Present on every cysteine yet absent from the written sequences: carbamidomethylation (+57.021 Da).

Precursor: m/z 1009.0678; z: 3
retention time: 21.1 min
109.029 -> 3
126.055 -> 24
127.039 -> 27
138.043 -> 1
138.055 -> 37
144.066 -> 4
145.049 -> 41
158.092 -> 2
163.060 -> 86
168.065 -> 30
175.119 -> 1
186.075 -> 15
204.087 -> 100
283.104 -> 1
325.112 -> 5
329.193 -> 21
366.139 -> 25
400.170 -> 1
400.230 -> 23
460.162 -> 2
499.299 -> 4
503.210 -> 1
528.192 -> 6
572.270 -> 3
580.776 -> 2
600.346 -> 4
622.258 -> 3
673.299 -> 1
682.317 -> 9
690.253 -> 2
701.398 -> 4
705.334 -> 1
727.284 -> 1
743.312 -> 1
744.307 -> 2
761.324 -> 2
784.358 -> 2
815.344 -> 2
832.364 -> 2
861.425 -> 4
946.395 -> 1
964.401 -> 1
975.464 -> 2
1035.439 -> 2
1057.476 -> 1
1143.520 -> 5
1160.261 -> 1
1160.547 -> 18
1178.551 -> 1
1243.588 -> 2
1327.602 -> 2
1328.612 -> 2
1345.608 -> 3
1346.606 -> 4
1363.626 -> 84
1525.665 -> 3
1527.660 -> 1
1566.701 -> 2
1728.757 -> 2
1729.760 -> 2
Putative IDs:
- NAN[Glycan:HexNAc2Hex9]CTTVAPGR (good)
Precursor error: +2.3 ppm; Backbone bonds with an ion: 8 of 10; From protein: Stabilin-2 (STAB2, Q8WWQ8); Location: 335-345; Taxon: Homo sapiens; Order taken from the database: N1-A2, P9-G10
Fragment matches: 138.055 [oxonium HexNAc fragment]; 144.066 [oxonium HexNAc fragment]; 158.092 [a2]; 168.065 [oxonium HexNAc-2H2O]; 175.119 [y1]; 186.075 [oxonium HexNAc-H2O]; 204.087 [oxonium HexNAc]; 283.104 [b3-NH3]; 329.193 [y3]; 366.139 [oxonium HexHexNAc]; 400.230 [y4]; 460.162 [b4]; 499.299 [y5]; 528.192 [oxonium Hex2HexNAc]; 580.776 [Y0++]; 600.346 [y6]; 682.317 [Y1++]; 701.398 [y7]; 743.312 [b7-H2O]; 761.324 [b7]; 832.364 [b8]; 861.425 [y8]; 975.464 [y9]; 1160.547 [Y0]; 1363.626 [Y1]; 1566.701 [Y2]; 1728.757 [Y3]; 1729.760 [Y3 isotope]

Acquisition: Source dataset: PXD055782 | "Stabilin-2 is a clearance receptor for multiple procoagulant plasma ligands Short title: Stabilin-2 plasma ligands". Sample: Homo sapiens. Sample details: material: cultured cells incubated with human plasma; treatment: human plasma and biotin (TurboID proximity labeling); extract: streptavidin pull-down of biotinylated proteins. Protease: trypsin. Precursors were fragmented using HCD; instrument: Q Exactive.